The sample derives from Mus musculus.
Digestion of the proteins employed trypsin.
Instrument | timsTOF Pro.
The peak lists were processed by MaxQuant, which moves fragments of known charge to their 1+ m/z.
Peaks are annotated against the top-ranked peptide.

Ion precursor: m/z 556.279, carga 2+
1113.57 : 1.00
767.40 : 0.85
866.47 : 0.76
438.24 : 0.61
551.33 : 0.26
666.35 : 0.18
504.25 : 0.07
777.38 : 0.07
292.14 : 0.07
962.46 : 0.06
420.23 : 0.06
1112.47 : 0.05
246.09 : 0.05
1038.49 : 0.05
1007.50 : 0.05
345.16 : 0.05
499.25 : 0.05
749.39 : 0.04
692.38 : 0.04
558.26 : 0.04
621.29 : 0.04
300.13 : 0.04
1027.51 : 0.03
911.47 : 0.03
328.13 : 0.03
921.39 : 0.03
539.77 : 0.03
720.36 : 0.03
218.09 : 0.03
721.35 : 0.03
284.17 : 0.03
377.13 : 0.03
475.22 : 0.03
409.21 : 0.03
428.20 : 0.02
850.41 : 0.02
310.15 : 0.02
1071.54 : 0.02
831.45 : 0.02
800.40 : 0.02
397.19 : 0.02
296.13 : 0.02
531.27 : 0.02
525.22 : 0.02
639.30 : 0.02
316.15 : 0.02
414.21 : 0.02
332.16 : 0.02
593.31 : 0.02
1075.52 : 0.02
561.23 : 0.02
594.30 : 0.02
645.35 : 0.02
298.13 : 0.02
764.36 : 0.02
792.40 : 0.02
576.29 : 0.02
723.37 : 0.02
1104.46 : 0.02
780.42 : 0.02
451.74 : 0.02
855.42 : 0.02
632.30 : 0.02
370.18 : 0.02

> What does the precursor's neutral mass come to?
With 1.00728 as the proton mass, (m/z − 1.00728) × 2 = 1110.543 Da.

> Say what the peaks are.
284.17 [y2]; 438.24 [y4]; 551.33 [y5]; 666.35 [y6]; 767.40 [y7]; 866.47 [y8]; 499.25 [y9(2+)]; 246.09 [b2]; 345.16 [b3]; 561.23 [b5]; 420.23 [y4-H2O]; 749.39 [y7-H2O]; 328.13 [b3-NH3]; 428.20 [b4-H2O]; 292.14 [internal PGH]; 316.15 [internal VTD]

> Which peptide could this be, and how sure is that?
NMVTDIPGHK (99%)

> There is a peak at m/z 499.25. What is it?
That peak, m/z 499.25, is y9(2+): the last 9 residues (MVTDIPGHK), charge 2+.

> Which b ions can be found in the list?
b2, b3 and b5.

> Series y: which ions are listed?
y2, y4, y5, y6, y7, y8 and y9.

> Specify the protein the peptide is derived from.
Leucine rich repeat containing 37 (Lrrc37, A2A9H6), residues 688 to 697.